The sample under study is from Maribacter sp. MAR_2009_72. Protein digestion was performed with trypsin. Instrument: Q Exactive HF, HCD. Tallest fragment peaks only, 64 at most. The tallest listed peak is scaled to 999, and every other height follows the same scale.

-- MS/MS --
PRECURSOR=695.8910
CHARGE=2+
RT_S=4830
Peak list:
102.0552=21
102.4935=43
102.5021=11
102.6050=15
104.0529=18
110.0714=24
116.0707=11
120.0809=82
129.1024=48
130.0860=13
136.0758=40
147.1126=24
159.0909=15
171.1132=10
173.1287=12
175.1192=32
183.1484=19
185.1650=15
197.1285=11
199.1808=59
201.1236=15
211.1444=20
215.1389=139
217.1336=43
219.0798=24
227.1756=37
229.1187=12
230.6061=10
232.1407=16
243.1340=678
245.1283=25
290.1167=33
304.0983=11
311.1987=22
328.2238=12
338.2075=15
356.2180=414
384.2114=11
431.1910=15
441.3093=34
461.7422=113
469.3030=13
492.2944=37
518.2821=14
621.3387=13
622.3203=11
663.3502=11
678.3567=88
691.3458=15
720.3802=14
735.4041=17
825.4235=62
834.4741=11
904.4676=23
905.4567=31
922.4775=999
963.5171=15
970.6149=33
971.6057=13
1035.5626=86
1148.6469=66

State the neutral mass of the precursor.
A neutral mass of 1389.767 Da follows from (m/z − 1.00728) × 2.

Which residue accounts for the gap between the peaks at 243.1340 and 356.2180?
Here the gap is 113.0840, a match for leucine or isoleucine (L/I) with its residue mass of 113.0841.

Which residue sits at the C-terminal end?
That is arginine (R).

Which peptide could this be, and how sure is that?
LELLPFGEFLGR (99%)

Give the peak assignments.
Imm-E = 102.06; Imm-F = 120.08; internal-LG = 171.11; y1 = 175.12; internal-LP-CO = 183.15; internal-LL-CO = 199.18; internal-LP = 211.14; a2 = 215.14; internal-PF-CO = 217.13; internal-LL = 227.18; y2 = 232.14; b2 = 243.13; internal-PF = 245.13; a3 = 328.22; b3-H2O = 338.21; b3 = 356.22; internal-PFGE = 431.19; a4 = 441.31; y8++ = 461.74; b4 = 469.30; y4 = 492.29; y9++ = 518.28; y5 = 621.34; y6 = 678.36; internal-PFGEFL = 691.35; y7 = 825.42; y8-H2O = 904.47; y8-NH3 = 905.46; y8 = 922.48; y9 = 1035.56; y10 = 1148.65